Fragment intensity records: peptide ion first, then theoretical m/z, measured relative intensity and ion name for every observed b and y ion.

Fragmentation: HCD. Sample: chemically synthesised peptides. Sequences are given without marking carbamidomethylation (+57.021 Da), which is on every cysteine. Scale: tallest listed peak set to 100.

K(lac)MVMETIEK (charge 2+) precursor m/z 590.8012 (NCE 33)
147.1128	55	y1
276.1554	20	y2
332.1638	38	b2
389.2395	11	y3
431.2323	27	b3
490.2871	23	y4
619.3297	17	y5
750.3702	52	y6
849.4387	100	y7
980.4791	41	y8

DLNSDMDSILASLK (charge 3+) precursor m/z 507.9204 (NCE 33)
147.1128	22	y1
229.1183	23	b2
260.1969	16	y2
343.1612	14	b3
347.2289	34	y3
418.2660	58	y4
430.1932	8	b4
531.3501	100	y5
545.2202	15	b5
644.4341	18	y6
731.4662	22	y7
846.4931	14	y8
878.3196	4	b8
1092.5605	5	y10

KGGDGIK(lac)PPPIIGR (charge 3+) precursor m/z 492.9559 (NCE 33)
175.1190	14	y1
186.1237	1	b2
232.1404	2	y2
278.1843	7	y5^2
326.7107	33	y6^2
345.2245	8	y3
358.1721	9	b4
364.7005	5	b7^2
375.2371	23	y7^2
413.2269	10	b8^2
415.1936	3	b5
458.3085	7	y4
461.7533	2	b9^2
475.2951	2	y8^2
528.2776	32	b6
555.3613	56	y5
652.4141	52	y6
728.3937	27	b7
749.4669	100	y7
949.5829	1	y8

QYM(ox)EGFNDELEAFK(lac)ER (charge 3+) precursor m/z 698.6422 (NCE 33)
175.1190	100	y1
304.1616	26	y2
326.1767	30	y4^2
504.2776	33	y3
651.3461	69	y4
722.3832	90	y5
851.4258	85	y6
964.5098	43	y7

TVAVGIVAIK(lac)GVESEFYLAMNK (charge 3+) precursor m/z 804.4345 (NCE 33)
131.0815	11	y2^2
147.1128	66	y1
201.1234	22	b2
261.1557	16	y2
272.1605	28	b3
371.2289	18	b4
541.3344	19	b6
711.4399	100	b8
1015.4918	27	y8
1081.6616	57	b11
1180.7300	59	b12

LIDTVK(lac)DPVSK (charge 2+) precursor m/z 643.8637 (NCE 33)
147.1128	11	y1
227.1754	25	b2
234.1448	20	y2
333.2133	2	y3
342.2024	12	b3
373.2082	1	y6^2
422.7424	3	y7^2
429.2344	4	b7^2
430.2660	90	y4
443.2500	7	b4
473.2662	1	y8^2
542.3184	2	b5
545.2930	22	y5
742.4345	1	b6
745.4091	42	y6
844.4775	19	y7
857.4615	1	b7
945.5251	25	y8
1060.5521	100	y9
1173.6361	8	y10

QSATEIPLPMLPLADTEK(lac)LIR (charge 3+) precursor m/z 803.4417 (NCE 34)
175.1190	10	y1
216.0979	3	b2
287.1350	2	b3
288.2030	5	y2
388.1827	2	b4
401.2871	3	y3
517.2253	7	b5
601.4032	8	y4
614.3508	12	y10^2
630.3093	15	b6
670.8928	2	y11^2
727.3621	6	b7
730.4457	4	y5
784.9395	1	y13^2
831.4935	20	y6
840.4462	19	b8
946.5204	19	y7
1017.5575	32	y8
1068.5394	7	b10
1130.6416	14	y9
1181.6234	2	b11
1227.6943	100	y10
1340.7784	5	y11
1471.8188	3	y12
1568.8716	6	y13